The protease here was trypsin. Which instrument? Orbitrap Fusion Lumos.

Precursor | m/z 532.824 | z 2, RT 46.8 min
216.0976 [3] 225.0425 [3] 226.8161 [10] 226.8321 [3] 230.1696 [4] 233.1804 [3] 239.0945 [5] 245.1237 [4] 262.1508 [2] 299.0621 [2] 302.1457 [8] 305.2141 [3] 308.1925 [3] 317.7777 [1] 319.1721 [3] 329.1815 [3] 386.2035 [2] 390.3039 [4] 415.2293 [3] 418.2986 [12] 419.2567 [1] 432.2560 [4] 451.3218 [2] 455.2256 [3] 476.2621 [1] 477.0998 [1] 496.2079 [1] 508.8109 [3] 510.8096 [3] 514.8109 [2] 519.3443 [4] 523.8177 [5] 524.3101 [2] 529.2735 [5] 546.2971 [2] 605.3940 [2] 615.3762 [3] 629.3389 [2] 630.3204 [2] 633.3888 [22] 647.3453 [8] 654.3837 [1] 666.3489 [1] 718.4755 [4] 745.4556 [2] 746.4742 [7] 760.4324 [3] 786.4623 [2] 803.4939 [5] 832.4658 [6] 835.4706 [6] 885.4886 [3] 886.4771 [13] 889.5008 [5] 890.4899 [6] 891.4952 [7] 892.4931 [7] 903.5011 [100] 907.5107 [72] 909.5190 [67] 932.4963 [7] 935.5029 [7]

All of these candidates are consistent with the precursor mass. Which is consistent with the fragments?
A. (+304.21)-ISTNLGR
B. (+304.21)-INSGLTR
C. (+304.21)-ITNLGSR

The peptide is (+304.21)-ITNLGSR (C). Count the b and y ions that match: 2 for A, 2 for B and 10 for C.

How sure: almost certain
Ions assigned: 262.1508 [y2+]; 319.1721 [y3+]; 432.2560 [y4+]; 546.2971 [y5+]; 647.3453 [y6+]; 418.2986 [b1+]; 519.3443 [b2+]; 633.3888 [b3+]; 746.4742 [b4+]; 803.4939 [b5+]; 245.1237 [y2-NH3+]; 302.1457 [y3-NH3+]; 415.2293 [y4-NH3+]; 529.2735 [y5-NH3+]; 629.3389 [y6-H2O+]; 630.3204 [y6-NH3+]; 615.3762 [b3-H2O+]; 786.4623 [b5-NH3+]; 390.3039 [a1+]; 605.3940 [a3+]; 718.4755 [a4+]; 523.8177 [precursor-H2O++]; 524.3101 [precursor-NH3++]; 329.1815 [internal TNL]; 386.2035 [internal TNLG]; 305.2141 [whole tag]